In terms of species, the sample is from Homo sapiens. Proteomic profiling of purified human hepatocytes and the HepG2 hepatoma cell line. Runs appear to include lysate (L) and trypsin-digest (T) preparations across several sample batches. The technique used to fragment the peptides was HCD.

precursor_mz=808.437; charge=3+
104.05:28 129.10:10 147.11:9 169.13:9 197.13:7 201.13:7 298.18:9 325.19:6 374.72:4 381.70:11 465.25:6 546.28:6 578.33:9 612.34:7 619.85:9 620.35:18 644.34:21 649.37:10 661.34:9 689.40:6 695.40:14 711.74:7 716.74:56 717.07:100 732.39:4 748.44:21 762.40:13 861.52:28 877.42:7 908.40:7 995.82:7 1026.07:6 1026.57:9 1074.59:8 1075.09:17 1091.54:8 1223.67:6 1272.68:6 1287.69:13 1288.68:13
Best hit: SGMPPGAAAIAVLPVTLDTPM[Oxidation]NRK
Match confidence: 90%
Modified residues: oxidation on M21 | Chemical formula: C105H179N29O32S2 | Calculated mass: 2422.2712 Da | Intensity explained: 65% | From protein: Dihydropteridine reductase (QDPR, P09417) | Residues: 169-192 | Neutral mass: 2422.289 Da
Ion assignments:
104.05  immonium M
129.10  y1-H2O
147.11  y1
298.18  PVT internal
381.70  y6++
465.25  PPGAAA internal
546.28  y9++
612.34  y11-CH4SO++
644.34  y11++
661.34  y5
716.74  y21+++
717.07  y21+++ 13C
762.40  y6
877.42  y7
1026.07  y20++
1026.57  y20++ 13C
1074.59  y21++
1075.09  y21++ 13C
1091.54  y9
1223.67  y11-CH4SO
1287.69  y11